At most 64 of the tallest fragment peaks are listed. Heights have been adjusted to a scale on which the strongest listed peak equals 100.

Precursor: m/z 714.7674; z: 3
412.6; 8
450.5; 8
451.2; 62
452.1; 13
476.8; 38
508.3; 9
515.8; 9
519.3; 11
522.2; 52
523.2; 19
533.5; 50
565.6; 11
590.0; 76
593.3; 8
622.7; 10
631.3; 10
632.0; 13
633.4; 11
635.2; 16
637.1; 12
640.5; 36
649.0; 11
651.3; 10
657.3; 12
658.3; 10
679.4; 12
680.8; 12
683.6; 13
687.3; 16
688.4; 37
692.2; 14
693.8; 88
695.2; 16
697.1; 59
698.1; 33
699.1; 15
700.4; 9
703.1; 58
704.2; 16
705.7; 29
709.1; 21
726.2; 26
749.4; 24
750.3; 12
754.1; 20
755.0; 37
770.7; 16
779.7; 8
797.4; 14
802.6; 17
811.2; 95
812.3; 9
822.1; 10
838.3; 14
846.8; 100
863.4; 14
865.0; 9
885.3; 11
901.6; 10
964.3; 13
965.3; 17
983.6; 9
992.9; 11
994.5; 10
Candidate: [+304.2071]-PTAIHQLLTNGGLAK[+304.2071]
Confidence: almost certain, 99%
Mods: a TMTpro tag on the N-terminus and a TMTpro tag on K15; Monoisotopic mass: 2141.2818 Da; Matched intensity: 50%; Bond coverage: 10 of 14; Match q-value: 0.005; Protein: KAT8 regulatory NSL complex subunit 3 (KANSL3, Q9P2N6); Protein positions: 823-837
Labelled peaks:
m/z 451.2: y1+ +K[+304.2071]
m/z 522.2: y2+ +A
m/z 635.2: y3+ +L
m/z 692.2: y4+ +G
m/z 749.4: y5+ +G
m/z 863.4: y6+ +N
m/z 964.3: y7+ +T
m/z 687.3: b4+
m/z 476.8: b6++ +HQ
m/z 533.5: b7++ +L
m/z 590.0: b8++ +L
m/z 640.5: b9++ +T
m/z 697.1: b10++ +N
m/z 811.2: b13++ +GGL
m/z 846.8: b14++ +A
m/z 688.4: b10-H2O++
m/z 452.1: y1+ isotope
m/z 523.2: y2+ isotope
m/z 750.3: y5+ isotope

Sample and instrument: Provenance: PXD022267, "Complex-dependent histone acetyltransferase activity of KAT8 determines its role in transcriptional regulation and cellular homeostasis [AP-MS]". Derived from Homo sapiens. Sample conditions: strain: THP-1; material: cells, anti-FLAG immunoprecipitate; treatment: anti-FLAG pull-down; mixed bait: parental, FLAG-KANSL2, FLAG-KANSL3, FLAG-KAT8. Peptides were produced with trypsin as the protease. MS/MS on Orbitrap Fusion Lumos, fragmentation by CID. Fragment m/z values are accurate only to about 0.5.